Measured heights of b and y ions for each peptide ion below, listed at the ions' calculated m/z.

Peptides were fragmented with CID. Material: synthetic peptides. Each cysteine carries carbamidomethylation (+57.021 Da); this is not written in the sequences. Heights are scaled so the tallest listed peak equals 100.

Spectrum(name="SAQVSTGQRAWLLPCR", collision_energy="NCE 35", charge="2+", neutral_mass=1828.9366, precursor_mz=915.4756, ms2=[(287.135,3,"b3+"),(335.150,2,"y2+"),(386.203,4,"b4+"),(432.202,59,"y3+"),(473.235,4,"b5+"),(536.298,3,"y8++"),(545.286,29,"y4+"),(574.283,2,"b6+"),(586.794,2,"b11++"),(600.327,4,"y9++"),(628.838,10,"y10++"),(631.305,2,"b7+"),(643.336,3,"b12++"),(658.370,23,"y5+"),(679.362,12,"y11++"),(699.878,1,"b13++"),(722.878,11,"y12++"),(748.404,1,"b14++"),(759.363,4,"b8+"),(772.412,11,"y13++"),(828.420,7,"b15++"),(836.441,6,"y14++"),(844.450,27,"y6+"),(871.960,12,"y15++"),(986.501,11,"b10+"),(1071.588,2,"y8+"),(1172.581,13,"b11+"),(1199.647,1,"y9+"),(1256.668,1,"y10+"),(1285.665,28,"b12+"),(1357.716,8,"y11+"),(1398.749,100,"b13+"),(1444.748,2,"y12+"),(1495.802,1,"b14+"),(1655.832,12,"b15+")])

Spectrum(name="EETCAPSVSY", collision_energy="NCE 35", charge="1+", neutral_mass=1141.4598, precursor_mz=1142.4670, ms2=[(360.140,2,"b3+"),(368.182,1,"y3+"),(552.266,100,"y5+"),(591.208,12,"b5+"),(623.304,17,"y6+"),(688.261,3,"b6+"),(775.293,5,"b7+"),(783.334,15,"y7+"),(874.361,96,"b8+"),(884.382,10,"y8+"),(961.393,32,"b9+")])

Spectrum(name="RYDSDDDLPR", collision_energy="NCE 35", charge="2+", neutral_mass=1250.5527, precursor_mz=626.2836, ms2=[(272.172,5,"y2+"),(319.132,2,"b5++"),(320.172,3,"b2+"),(385.256,75,"y3+"),(435.199,25,"b3+"),(500.283,36,"y4+"),(522.231,2,"b4+"),(615.310,19,"y5+"),(637.258,20,"b5+"),(730.337,1,"y6+"),(752.285,44,"b6+"),(817.369,25,"y7+"),(867.312,100,"b7+"),(932.396,4,"y8+"),(980.396,16,"b8+"),(1077.448,2,"b9+"),(1095.459,6,"y9+")])

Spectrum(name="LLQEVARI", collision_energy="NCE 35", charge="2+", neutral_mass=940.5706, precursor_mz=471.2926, ms2=[(227.175,30,"b2+"),(229.658,2,"y4++"),(288.203,15,"y2+"),(294.179,2,"y5++"),(355.234,16,"b3+"),(358.208,63,"y6++"),(359.240,24,"y3+"),(405.745,100,"b7++"),(414.751,52,"y7++"),(458.309,16,"y4+"),(484.277,8,"b4+"),(583.345,12,"b5+"),(587.351,35,"y5+"),(654.382,8,"b6+"),(715.410,56,"y6+"),(810.483,15,"b7+"),(828.494,4,"y7+")])

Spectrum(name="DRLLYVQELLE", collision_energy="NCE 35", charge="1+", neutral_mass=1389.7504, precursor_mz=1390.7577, ms2=[(661.367,1,"b5+"),(760.435,1,"b6+"),(888.494,3,"b7+"),(1017.536,13,"b8+"),(1130.620,6,"b9+"),(1243.704,13,"b10+"),(1275.731,100,"y10+")])

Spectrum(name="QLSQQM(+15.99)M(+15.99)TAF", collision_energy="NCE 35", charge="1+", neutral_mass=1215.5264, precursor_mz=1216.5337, ms2=[(457.241,3,"b4+"),(485.206,3,"y4+"),(585.299,6,"b5+"),(632.242,21,"y5+"),(732.334,6,"b6+"),(760.300,21,"y6+"),(879.370,12,"b7+"),(888.359,26,"y7+"),(975.391,52,"y8+"),(980.418,18,"b8+"),(1051.455,100,"b9+"),(1088.475,11,"y9+")])